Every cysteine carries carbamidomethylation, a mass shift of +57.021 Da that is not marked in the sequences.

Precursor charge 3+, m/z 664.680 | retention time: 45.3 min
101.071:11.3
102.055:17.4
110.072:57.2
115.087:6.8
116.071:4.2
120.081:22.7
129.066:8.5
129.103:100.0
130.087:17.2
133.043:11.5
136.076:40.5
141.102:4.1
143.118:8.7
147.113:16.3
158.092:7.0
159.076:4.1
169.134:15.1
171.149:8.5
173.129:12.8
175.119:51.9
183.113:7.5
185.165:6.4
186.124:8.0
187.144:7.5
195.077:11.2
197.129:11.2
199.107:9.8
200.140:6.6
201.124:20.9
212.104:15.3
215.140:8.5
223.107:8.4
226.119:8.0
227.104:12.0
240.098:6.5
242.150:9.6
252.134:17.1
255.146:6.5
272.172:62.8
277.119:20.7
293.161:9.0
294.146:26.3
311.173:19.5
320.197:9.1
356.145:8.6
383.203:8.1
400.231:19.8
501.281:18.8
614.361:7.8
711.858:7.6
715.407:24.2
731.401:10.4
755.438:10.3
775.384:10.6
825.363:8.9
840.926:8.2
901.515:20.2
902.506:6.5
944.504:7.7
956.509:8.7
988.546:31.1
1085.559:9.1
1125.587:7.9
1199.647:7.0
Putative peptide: NPVLQQDAHSSVTITPQR via the M+1 peak
How sure: 85%
Molecular formula: C84H139N27O29
Monoisotopic mass: 1990.0232 Da
Cleavages seen: 10 of 17
Residues the ladder does not order: N1-P2, L4-A8, S11-V12, P16-Q17
Ion assignments:
  175.119 y1
  400.231 y3
  501.281 y4
  614.361 y5
  715.407 y6
  901.515 y8
  988.546 y9
  1125.587 y10
  840.926 y15 2+
  212.104 b2
  311.173 b3
  158.092 y1-NH3
  383.203 y3-NH3
  711.858 y13-NH3 2+
  775.384 y14-H2O 2+
  195.077 b2-NH3
  293.161 b3-H2O
  294.146 b3-NH3
  101.071 imm. Q
  110.072 imm. H

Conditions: Derived from Homo sapiens. Conditions of this sample: material: primary fibroblasts; treatment: untreated control; extract: cytoplasmic fraction; method: LC-MS/MS data-dependent, Q Exactive, label-free. enzyme=trypsin. Ions fragmented via HCD.